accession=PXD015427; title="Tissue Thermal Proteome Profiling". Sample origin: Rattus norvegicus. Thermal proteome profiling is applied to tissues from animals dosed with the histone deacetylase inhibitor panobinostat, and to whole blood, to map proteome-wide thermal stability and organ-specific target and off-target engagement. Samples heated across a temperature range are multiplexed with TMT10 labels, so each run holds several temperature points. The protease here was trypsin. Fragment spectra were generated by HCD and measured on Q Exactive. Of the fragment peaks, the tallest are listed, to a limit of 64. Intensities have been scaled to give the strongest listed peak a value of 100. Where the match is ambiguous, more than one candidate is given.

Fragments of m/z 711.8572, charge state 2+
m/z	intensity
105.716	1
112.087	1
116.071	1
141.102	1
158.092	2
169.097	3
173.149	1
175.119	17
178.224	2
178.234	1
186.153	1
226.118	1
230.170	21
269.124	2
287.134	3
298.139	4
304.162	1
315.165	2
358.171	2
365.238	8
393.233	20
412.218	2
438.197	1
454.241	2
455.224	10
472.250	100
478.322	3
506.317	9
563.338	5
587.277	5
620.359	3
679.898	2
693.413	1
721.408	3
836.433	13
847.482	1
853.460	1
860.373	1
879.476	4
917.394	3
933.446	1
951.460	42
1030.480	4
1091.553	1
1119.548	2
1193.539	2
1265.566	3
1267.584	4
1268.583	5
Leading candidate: (tmt)-YLGGTDDPAER (confidence 0.99)
Theoretical neutral mass: 1421.6990 Da | Error: +0.6 ppm | Bonds covered: 9 of 10 | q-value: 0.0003 | Stretches of unproven order: P8-A9
Annotated peaks:
105.716	1	n/a
112.087	1	immonium R-NH3
116.071	1	n/a
141.102	1	PA-CO internal
158.092	2	y1-NH3+
169.097	3	PA internal
173.149	1	n/a
175.119	17	y1+
178.224	2	n/a
178.234	1	n/a
186.153	1	n/a
226.118	1	n/a
230.170	21	tag ion
269.124	2	n/a
287.134	3	y2-NH3+
298.139	4	PAE internal
304.162	1	y2+
315.165	2	n/a
358.171	2	y3-NH3+
365.238	8	a1+
393.233	20	b1+
412.218	2	n/a
438.197	1	n/a
454.241	2	y4-H2O+
455.224	10	y4-NH3+
472.250	100	y4+
478.322	3	a2+
506.317	9	b2+
563.338	5	b3+
587.277	5	y5+
620.359	3	b4+
679.898	2	n/a
693.413	1	a5+
721.408	3	b5+
836.433	13	b6+
847.482	1	n/a
853.460	1	n/a
860.373	1	y8+
879.476	4	n/a
917.394	3	y9+
933.446	1	b7-H2O+
951.460	42	b7+
1030.480	4	y10+
1091.553	1	a9+
1119.548	2	b9+
1193.539	2	n/a
1265.566	3	n/a
1267.584	4	n/a
1268.583	5	n/a